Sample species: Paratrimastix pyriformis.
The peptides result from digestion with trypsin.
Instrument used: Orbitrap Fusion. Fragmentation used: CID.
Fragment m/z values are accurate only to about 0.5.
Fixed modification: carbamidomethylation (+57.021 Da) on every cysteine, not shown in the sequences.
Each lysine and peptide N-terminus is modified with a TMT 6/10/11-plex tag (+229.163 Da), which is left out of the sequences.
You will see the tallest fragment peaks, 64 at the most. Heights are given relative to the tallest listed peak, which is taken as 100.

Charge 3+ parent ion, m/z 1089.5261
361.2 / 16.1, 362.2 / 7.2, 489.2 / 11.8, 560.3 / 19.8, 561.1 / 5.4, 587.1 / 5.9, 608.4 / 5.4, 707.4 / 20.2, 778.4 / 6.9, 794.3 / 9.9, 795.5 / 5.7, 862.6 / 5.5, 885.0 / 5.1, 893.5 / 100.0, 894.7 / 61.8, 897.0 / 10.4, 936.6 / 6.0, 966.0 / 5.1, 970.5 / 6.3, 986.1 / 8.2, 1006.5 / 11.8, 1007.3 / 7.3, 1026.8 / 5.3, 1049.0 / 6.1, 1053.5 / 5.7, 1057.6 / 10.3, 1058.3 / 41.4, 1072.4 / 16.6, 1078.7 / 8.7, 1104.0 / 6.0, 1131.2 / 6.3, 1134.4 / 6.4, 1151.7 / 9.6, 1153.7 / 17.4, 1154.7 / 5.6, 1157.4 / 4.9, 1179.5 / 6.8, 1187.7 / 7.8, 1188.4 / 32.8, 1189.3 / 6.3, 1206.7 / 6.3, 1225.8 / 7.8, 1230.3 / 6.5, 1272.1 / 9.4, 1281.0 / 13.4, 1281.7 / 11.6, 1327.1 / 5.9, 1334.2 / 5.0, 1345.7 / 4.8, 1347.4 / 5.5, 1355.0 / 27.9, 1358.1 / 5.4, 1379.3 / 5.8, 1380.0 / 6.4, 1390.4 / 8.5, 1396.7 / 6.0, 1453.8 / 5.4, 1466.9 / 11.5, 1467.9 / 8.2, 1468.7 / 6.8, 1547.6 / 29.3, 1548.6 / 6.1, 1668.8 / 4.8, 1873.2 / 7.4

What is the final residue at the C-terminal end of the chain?
Arginine (R).

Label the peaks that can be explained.
| m/z | ion |
|---|---|
| 361.2 | y2 +WR |
| 489.2 | y3 +Q |
| 560.3 | y4 +A |
| 707.4 | y5 +F |
| 778.4 | y6 +A |
| 1006.5 | y8 +LD |
| 1153.7 | y9 +F |
| 894.7 | y16^2 |
| 608.4 | b4 |
| 794.3 | b6 +SV |
| 936.6 | b17^2 |
| 1057.6 | b20^2 +GNA |
| 1131.2 | b21^2 +F |
| 1281.0 | b24^2 +LDA |
| 1453.8 | b27^2 +FAQ |
| 893.5 | y7 or b7 |
| 1466.9 | y28-18^2 or y13 |
| 561.1 | y4+i |
| 795.5 | b6+i |
| 1154.7 | y9+i |

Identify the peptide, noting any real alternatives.
SSFGSVVPSEGESSYAAGNAFLDAFAQWR
Conf.: firm, 99%